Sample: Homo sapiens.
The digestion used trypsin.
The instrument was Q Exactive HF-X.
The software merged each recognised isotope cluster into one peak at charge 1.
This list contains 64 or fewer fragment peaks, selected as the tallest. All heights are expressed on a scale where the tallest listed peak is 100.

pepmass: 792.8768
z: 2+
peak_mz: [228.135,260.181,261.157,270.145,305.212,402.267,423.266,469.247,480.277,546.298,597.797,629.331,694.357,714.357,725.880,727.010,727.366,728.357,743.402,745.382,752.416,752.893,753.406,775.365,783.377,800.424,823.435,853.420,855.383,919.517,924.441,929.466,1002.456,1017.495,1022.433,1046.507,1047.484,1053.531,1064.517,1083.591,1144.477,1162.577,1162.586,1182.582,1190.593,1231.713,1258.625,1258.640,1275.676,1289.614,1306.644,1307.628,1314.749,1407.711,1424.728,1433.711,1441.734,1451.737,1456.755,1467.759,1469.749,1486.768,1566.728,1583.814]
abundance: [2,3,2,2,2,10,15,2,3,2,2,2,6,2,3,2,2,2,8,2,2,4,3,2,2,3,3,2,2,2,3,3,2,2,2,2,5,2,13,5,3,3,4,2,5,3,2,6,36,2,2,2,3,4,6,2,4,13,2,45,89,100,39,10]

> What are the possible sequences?
* QT[Phospho]PSR[Label:13C(6)]EYVDLER[Label:13C(6)] [very high]

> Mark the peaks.
423.266 (y3+) | 546.298 (y8++) | 629.331 (y10-H2O++) | 800.424 (y6+) | 929.466 (y7+) | 1064.517 (b9-H3PO4+) | 1144.477 (b9-H2O+) | 1258.640 (y10-NH3+) | 1275.676 (y10+) | 1306.644 (b11-H3PO4+)

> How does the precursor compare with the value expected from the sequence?
A theoretical m/z of 792.8765 puts the error at +0.4 ppm.

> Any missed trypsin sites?
No missed cleavages.

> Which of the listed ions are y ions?
y3, y6, y7, y8 and y10.